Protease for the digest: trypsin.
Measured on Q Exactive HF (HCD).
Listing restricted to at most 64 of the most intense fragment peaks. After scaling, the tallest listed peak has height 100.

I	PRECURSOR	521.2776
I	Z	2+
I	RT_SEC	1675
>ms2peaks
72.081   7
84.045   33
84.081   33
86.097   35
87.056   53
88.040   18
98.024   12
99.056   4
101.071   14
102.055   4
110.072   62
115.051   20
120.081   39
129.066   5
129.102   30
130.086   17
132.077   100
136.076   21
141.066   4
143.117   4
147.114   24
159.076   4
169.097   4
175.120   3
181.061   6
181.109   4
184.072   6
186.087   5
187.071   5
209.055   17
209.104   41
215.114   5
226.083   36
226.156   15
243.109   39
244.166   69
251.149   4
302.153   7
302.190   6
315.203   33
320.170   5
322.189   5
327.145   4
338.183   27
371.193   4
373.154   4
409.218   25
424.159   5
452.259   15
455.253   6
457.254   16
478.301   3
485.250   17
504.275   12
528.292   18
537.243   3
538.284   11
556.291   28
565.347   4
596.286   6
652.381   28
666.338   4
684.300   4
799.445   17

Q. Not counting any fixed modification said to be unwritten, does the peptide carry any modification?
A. No, none.

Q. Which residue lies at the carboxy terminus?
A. K, that is, lysine.

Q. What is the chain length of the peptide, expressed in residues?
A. 9 residues in total.

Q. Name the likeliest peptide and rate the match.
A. NQFSIHAPK
Confidence: 99%

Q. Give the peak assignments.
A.
84.045 → immonium Q-17
84.081 → immonium K-17
86.097 → immonium L/I
87.056 → a1
101.071 → immonium Q
110.072 → immonium H
120.081 → immonium F
129.102 → y1-18
130.086 → y1-17
147.114 → y1
169.097 → internal AP
181.109 → internal HA-28
209.104 → internal HA
215.114 → a2
226.083 → b2-17
226.156 → y2-18
243.109 → b2
244.166 → y2
251.149 → internal IH
315.203 → y3
320.170 → internal SIH-18
322.189 → internal IHA
338.183 → internal SIH
373.154 → b3-17
409.218 → internal SIHA
452.259 → y4
455.253 → y8-18^2+
485.250 → internal FSIH
565.347 → y5
652.381 → y6
799.445 → y7